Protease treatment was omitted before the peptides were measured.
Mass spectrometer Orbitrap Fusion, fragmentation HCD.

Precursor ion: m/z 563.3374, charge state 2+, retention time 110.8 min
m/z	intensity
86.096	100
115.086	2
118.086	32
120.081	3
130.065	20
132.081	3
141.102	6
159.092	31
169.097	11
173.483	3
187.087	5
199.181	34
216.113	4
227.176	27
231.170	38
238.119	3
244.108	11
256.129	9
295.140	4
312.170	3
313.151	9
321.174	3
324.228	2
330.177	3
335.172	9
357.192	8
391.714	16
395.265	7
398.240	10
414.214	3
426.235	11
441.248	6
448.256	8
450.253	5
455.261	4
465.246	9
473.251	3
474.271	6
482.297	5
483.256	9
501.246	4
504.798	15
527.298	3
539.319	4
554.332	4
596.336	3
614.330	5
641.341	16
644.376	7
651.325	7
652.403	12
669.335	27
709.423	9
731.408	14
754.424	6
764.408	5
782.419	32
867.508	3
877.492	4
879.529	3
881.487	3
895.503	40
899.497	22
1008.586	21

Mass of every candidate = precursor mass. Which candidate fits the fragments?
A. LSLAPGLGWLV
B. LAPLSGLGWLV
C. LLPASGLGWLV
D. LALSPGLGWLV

C, namely LLPASGLGWLV.

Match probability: 99%
Labelled peaks:
118.09 → y1 +V
231.17 → y2 +L
474.27 → y4 +GW
644.38 → y6 +GL
731.41 → y7 +S
899.50 → y9 +PA
227.18 → b2 +LL
324.23 → b3 +P
395.27 → b4 +A
482.30 → b5 +S
539.32 → b6 +G
652.40 → b7 +L
709.42 → b8 +G
895.50 → b9 +W
1008.59 → b10 +L
881.49 → y9-H2O
877.49 → b9-H2O
199.18 → a2
867.51 → a9
554.33 → p-H2O²⁺
141.10 → internal PA-CO
169.10 → internal PA
216.11 → internal GW-CO
238.12 → internal PAS-H2O
244.11 → internal GW
256.13 → internal PAS
313.15 → internal PASG
357.19 → internal LGW
414.21 → internal GLGW
426.24 → internal PASGL
483.26 → internal PASGLG
86.10 → imm. L/I
159.09 → imm. W